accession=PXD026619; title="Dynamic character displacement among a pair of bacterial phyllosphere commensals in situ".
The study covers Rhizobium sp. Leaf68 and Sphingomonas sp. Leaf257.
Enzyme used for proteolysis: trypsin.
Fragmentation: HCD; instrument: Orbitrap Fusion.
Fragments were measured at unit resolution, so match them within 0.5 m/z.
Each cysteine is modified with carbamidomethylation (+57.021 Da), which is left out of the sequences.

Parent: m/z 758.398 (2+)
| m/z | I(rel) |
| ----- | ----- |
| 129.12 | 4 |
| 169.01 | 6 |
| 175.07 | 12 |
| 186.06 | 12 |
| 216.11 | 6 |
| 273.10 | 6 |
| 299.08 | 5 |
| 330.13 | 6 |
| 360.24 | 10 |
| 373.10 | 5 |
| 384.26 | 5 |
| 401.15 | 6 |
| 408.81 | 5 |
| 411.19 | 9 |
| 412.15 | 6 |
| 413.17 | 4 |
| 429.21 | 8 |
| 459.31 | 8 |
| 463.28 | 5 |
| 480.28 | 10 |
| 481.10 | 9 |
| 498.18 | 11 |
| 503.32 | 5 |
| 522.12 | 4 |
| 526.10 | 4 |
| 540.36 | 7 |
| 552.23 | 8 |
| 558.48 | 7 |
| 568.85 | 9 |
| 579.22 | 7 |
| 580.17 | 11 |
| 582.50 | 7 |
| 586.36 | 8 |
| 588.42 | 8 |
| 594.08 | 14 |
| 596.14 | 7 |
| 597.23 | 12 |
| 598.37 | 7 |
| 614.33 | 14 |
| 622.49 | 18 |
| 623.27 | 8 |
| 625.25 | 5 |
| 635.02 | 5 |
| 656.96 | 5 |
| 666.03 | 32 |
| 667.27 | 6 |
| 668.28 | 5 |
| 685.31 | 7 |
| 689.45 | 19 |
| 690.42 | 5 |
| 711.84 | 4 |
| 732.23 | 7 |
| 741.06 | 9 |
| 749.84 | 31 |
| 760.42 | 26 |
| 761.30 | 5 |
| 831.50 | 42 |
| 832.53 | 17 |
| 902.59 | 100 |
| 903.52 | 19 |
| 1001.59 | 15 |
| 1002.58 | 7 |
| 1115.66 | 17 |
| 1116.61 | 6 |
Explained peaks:
ion	m/z
y1	175.07
y3	360.24
y4	459.31
y5	588.42
y6	689.45
y7	760.42
y8	831.50
y9	902.59
y10	1001.59
y11	1115.66
y11++	558.48
y12++	594.08
y13++	622.49
y14++	666.03
b2	186.06
b3	273.10
b4	330.13
b5	401.15
b7	614.33
b8	685.31
b2-NH3	169.01
b5-NH3	384.26
b6-NH3	498.18
b7-NH3	597.23
a7	586.36
p-H2O++	749.84
y6 13C	690.42
y7 13C	761.30
y8 13C	832.53
y9 13C	903.52
y10 13C	1002.58
y11 13C	1116.61
Peptide call: GQSGANVAAATEVGKR
Confidence: firm, 99%
Formula: C61H106N22O23
Monoisotopic mass: 1514.7801 Da
Matched intensity: 71%
Cleavages seen: 13 of 15
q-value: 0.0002